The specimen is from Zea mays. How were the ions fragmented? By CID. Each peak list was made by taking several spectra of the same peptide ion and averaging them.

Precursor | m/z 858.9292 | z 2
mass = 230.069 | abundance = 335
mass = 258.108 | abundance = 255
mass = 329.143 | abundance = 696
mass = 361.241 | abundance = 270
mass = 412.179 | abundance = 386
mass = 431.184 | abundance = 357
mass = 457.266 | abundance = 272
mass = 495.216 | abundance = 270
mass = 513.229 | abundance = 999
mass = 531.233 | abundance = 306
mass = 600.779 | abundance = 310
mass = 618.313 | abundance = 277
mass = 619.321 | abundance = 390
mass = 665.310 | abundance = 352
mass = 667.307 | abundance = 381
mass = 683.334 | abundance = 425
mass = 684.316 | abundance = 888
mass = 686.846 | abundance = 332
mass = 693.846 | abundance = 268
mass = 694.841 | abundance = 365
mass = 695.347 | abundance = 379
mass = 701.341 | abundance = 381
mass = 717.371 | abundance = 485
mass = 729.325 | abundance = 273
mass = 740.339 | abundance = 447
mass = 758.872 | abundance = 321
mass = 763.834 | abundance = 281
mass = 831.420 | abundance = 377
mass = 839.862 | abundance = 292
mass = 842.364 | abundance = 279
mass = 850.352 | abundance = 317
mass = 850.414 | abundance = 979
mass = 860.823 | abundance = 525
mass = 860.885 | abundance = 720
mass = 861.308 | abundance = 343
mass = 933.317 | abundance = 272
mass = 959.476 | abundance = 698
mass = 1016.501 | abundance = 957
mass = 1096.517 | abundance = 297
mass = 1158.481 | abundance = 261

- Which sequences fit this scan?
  {"DNVTTGLGQNVTNNAAK": 0.99}

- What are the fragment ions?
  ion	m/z
b2	230.069
b3	329.143
b4-H2O	412.179
b5-H2O	513.229
b5	531.233
y6	618.313
b7-H2O	683.334
b7-NH3	684.316
y14(2+)	694.841
y14(2+) 13C	695.347
b7	701.341
y7	717.371
b8-H2O	740.339
y8	831.420
prec-NH3(2+)	850.414
y9	959.476
y10	1016.501

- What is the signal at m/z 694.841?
  Ion y14(2+) is the peak at m/z 694.841: the last 14 residues (TTGLGQNVTNNAAK), charge 2+.

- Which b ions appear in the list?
  b2, b3, b5 and b7.

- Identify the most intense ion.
  m/z: 513.229 | Ion: b5-H2O | Description: the first 5 residues (DNVTT), charge 1+ after loss of water